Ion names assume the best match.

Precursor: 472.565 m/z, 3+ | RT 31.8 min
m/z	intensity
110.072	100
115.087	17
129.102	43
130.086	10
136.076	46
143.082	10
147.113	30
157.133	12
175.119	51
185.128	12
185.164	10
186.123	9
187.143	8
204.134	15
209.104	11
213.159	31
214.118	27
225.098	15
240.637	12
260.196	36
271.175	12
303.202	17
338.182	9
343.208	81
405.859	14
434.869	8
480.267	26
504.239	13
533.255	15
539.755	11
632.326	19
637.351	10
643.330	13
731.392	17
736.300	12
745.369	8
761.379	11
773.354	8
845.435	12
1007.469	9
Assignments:
175.119,y1
343.208,y3
480.267,y4
240.637,y4++
643.330,y5
1007.469,y9
504.239,y9++
539.755,y10++
405.859,y11+++
434.869,y12+++
338.182,b3
773.354,b8
209.104,internal-HA
225.098,internal-SH
110.072,H immonium
136.076,Y immonium
Hits:
- LSHASGGYYHPAR - 99%
Calculated monoisotopic mass: 1414.6742 Da
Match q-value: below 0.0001
Organism: Mus musculus
Residues whose order the peaks leave open: S5-Y8, P11-A12

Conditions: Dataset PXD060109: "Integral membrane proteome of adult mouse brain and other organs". Sampled organism(s): Mus musculus. Membrane preparations extracted with 100 mM Na2CO3 pH 11, pellets solubilized in ComplexioLyte91, short SDS-PAGE, in-gel tryptic digestion; nanoLC C18 reversed-phase, LTQ Orbitrap XL (also Q Exactive HF-X), label-free quantification. The sample: genotype: wild type; material: spleen; extract: integral membrane fraction (carbonate-extracted); time: adult. Protease for the digest: trypsin.